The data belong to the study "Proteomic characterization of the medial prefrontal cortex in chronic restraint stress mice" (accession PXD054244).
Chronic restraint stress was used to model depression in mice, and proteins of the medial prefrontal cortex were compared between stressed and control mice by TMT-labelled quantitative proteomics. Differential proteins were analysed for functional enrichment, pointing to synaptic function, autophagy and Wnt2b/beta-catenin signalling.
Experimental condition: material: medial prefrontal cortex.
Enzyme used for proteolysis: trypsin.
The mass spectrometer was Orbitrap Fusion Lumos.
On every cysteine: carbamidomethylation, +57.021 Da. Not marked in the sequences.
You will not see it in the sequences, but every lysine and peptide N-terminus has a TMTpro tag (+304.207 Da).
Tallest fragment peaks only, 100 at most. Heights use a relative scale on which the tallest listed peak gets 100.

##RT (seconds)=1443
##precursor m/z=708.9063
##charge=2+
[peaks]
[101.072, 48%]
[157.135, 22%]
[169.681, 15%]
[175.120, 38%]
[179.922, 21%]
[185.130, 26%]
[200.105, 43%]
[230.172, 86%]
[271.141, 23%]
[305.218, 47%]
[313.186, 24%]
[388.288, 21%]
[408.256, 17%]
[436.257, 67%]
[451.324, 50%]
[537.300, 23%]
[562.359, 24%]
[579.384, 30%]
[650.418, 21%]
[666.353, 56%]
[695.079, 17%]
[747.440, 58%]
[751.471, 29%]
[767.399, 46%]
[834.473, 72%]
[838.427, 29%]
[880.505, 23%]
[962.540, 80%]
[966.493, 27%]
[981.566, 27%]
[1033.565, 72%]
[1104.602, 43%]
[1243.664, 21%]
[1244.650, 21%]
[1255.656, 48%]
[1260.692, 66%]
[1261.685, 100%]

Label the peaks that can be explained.
y1 +K	451.32
y2 +Q	579.38
y3 +A	650.42
y4 +T	751.47
y5 +E	880.51
y6 +T	981.57
b1 +M	436.26
b2 +T	537.30
b3 +E	666.35
b4 +T	767.40
b5 +A	838.43
b6 +Q	966.49
y2-NH3	562.36
a1	408.26
immonium Q	101.07
intact tag	305.22

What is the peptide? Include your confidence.
MTETAQK [almost certain]

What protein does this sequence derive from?
F-BAR domain only protein 2 (Fcho2, Q3UQN2), residues 195 to 201.

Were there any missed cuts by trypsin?
No missed sites.

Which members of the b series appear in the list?
b1, b2, b3, b4, b5 and b6.